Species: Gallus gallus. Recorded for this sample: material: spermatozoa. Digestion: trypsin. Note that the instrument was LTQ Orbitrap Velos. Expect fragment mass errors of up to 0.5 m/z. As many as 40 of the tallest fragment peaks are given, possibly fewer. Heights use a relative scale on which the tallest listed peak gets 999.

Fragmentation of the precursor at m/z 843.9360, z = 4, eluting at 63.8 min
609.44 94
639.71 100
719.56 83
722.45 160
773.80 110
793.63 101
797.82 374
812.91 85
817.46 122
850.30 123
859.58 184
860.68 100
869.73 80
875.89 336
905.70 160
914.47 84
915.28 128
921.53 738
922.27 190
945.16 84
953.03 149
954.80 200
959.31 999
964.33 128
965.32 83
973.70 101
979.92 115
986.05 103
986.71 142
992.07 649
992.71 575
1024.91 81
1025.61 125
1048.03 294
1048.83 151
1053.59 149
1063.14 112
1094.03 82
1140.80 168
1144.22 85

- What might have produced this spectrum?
  ADNVVLHRPFEPAVEGTLC[Carbamidomethyl]LTGHHLIFSSR (confident)

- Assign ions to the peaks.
  y5+: 609.44
y6+ +L: 722.45
y7+ +H: 859.58
y15++: 850.30
y16++ +E: 914.47
y17++ +V: 964.33
y19++ +PA: 1048.03
y23+++: 875.89
y24+++ +H: 921.53
y25+++ +L: 959.31
y26+++ +V: 992.07
b18++: 973.70
b8+ or y16-H2O++: 905.70
y9+ or b19++: 1053.59
y7+ iso1: 860.68

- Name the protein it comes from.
  Myotubularin-related protein 9 (MTMR9, A0A8V0YK87), residues 12 to 41; the same sequence is also encoded elsewhere (other genes: 1).

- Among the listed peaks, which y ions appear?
  y5, y6, y7, y15, y16, y17, y19, y23, y24, y25 and y26.

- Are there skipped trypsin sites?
  There are none.